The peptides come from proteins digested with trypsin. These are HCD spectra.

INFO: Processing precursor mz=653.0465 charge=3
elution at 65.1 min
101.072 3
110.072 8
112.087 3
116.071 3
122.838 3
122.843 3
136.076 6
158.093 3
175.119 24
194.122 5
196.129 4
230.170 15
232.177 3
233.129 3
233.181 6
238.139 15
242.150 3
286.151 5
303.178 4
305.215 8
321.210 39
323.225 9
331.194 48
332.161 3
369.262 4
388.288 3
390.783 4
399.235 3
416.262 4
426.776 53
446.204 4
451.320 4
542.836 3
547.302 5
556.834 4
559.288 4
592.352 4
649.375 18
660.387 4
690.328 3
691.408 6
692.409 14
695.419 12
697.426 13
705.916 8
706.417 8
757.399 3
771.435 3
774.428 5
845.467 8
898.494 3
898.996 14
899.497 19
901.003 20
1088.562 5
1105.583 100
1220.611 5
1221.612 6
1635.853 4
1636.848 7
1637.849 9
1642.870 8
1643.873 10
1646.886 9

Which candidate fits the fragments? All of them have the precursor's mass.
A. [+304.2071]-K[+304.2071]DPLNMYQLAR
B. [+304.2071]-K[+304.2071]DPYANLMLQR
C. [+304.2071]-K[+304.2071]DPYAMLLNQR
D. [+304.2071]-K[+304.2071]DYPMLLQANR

(B)
The b and y ion matches total 5 for A, 16 for B, 10 for C and 7 for D.

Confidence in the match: confident
What each peak is:
101.072,imm Q
112.087,imm R-NH3
136.076,imm Y
158.093,y1-NH3
175.119,y1
242.150,int LQ
286.151,y2-NH3
303.178,y2
305.215,intact tag
332.161,int PYA
369.262,b1(2+)
399.235,y3-NH3
416.262,y3
426.776,b2(2+)
446.204,int PYAN
547.302,y4
556.834,b4(2+)
559.288,int PYANL
592.352,b5(2+)
649.375,b6(2+)
660.387,y5
690.328,int PYANLM
705.916,b7(2+)
706.417,b7(2+) M+1
757.399,y6-NH3
771.435,b8(2+)
774.428,y6
845.467,y7
1088.562,y9-NH3
1105.583,y9
1220.611,y10
1221.612,y10 M+1